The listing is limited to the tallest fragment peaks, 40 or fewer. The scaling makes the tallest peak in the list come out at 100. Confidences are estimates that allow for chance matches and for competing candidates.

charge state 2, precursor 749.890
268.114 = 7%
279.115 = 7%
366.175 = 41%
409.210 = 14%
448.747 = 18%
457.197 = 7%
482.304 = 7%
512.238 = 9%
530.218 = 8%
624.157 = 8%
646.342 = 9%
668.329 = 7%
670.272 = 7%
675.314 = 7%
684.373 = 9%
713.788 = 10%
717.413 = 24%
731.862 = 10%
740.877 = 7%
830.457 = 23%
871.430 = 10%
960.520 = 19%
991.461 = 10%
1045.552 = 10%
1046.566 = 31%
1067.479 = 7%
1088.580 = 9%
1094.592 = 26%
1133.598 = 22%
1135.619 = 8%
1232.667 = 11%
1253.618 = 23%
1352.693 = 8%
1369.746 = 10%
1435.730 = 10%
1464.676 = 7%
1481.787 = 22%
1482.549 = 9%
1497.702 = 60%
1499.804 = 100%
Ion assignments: {"717.413": "y(7)", "1046.566": "y(10)", "1133.598": "y(11)", "1232.667": "y(12)", "1369.746": "y(13)", "366.175": "b(3)", "1253.618": "b(12)", "740.877": "precursor-H2O++"}
Leading candidate: EHVSSLEAELGTVK
How sure: near certain
Other candidates: -
Formula: C64H107N17O24; Explained intensity: 26%; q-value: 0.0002; Source protein: Golgin subfamily A member 4 (Golga4, Q91VW5); Residues whose order the peaks leave open: S5-E7, A8-T12, V13-K14

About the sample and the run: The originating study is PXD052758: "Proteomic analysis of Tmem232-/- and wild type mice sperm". The sample analysed here came from Mus musculus. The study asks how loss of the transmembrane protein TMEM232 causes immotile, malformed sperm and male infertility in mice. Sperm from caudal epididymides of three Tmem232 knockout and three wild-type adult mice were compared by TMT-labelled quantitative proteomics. Digestion was done with trypsin. What were the spectra measured on? timsTOF Pro. Multiply charged fragments may be listed at their singly charged m/z, since the data were charge-deconvoluted.